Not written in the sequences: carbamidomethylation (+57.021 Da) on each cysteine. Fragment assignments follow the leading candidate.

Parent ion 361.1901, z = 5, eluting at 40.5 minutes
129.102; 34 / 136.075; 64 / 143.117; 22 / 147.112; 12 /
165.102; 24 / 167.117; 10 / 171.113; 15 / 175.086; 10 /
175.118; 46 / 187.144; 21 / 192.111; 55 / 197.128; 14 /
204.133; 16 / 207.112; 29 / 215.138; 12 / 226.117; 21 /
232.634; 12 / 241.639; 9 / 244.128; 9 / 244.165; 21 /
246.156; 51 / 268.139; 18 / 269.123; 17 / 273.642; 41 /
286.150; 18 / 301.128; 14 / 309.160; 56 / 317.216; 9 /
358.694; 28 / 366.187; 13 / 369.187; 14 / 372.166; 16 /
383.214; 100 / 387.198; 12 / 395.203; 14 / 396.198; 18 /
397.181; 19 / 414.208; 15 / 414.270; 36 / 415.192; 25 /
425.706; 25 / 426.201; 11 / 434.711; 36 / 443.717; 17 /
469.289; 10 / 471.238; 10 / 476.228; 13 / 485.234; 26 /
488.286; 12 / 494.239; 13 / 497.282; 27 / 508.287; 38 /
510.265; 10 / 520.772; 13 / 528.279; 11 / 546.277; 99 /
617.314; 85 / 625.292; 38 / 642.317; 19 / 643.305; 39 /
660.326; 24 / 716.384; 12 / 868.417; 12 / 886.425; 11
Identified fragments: imm Y at 136.075, VA-CO internal at 143.117, VA internal at 171.113, y1 at 175.118, y3^2+ at 192.111, DK internal at 244.128, y2 at 246.156, b2-H2O at 268.139, b2-NH3 at 269.123, y4^2+ at 273.642, b2 at 286.150, YH internal at 301.128, y5^2+ at 309.160, y6^2+ at 358.694, y3-NH3 at 366.187, AYH internal at 372.166, y3 at 383.214, a3 at 387.198, b3-H2O at 397.181, b3 at 415.192, b7-H2O^2+ at 434.711, b7^2+ at 443.717, b8-H2O^2+ at 485.234, b8^2+ at 494.239, b4-H2O at 510.265, b4 at 528.279, y4 at 546.277, y5 at 617.314, b5-H2O at 625.292, b5 at 643.305, y6 at 716.384, b7-H2O at 868.417, b7 at 886.425
Likeliest peptide: EREIDKDTVVAYHAR (almost certain)
Formula: C77H124N24O26 | Bond coverage: 12 of 14 | Observed mass: 1800.914 Da | Stretches of unproven order: E1-R2, K6-D7

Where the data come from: Sample species: Mytilus edulis. Digested with trypsin. The measurements were made on Q Exactive.